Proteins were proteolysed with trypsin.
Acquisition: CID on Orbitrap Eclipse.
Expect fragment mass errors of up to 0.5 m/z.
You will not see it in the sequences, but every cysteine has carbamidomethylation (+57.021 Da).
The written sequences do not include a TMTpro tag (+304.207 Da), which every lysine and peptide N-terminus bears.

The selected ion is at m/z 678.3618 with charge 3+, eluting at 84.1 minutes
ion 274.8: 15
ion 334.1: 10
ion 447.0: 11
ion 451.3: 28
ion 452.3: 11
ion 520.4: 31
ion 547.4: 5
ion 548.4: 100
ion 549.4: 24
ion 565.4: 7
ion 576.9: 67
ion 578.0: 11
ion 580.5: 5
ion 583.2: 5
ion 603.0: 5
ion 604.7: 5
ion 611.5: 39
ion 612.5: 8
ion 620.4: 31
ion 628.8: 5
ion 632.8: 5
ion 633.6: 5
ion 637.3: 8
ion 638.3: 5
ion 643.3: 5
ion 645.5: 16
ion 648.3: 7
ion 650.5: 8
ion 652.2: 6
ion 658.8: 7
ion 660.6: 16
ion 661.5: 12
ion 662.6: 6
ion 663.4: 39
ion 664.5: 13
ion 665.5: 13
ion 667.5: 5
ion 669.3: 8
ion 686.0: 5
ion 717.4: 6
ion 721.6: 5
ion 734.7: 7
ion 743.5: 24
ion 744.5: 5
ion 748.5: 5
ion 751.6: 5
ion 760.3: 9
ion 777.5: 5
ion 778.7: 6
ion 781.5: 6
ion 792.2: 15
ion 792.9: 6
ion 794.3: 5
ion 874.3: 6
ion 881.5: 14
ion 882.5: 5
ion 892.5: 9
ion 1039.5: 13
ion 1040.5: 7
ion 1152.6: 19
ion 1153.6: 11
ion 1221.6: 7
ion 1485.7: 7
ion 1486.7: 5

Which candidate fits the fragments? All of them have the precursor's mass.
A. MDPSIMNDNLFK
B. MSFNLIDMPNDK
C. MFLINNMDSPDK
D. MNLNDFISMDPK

D

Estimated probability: 99%
Fragment assignments: y2++ 274.8 | b5++ 447.0 | y1 451.3 | y1 iso1 452.3 | b6++ 520.4 | y2 548.4 | y2 iso1 549.4 | b7++ 576.9 | b8-H2O++ 611.5 | b8++ 620.4 | y8++ 628.8 | b3-H2O or y3-H2O 645.5 | y3 or b3 663.4 | b10++ 743.5 | b11++ 792.2 | y4 794.3 | y5 881.5 | y5 iso1 882.5 | b5 892.5 | b6 1039.5 | b6 iso1 1040.5 | b7 1152.6 | b7 iso1 1153.6 | b8-H2O 1221.6 | b10 1485.7 | b10 iso1 1486.7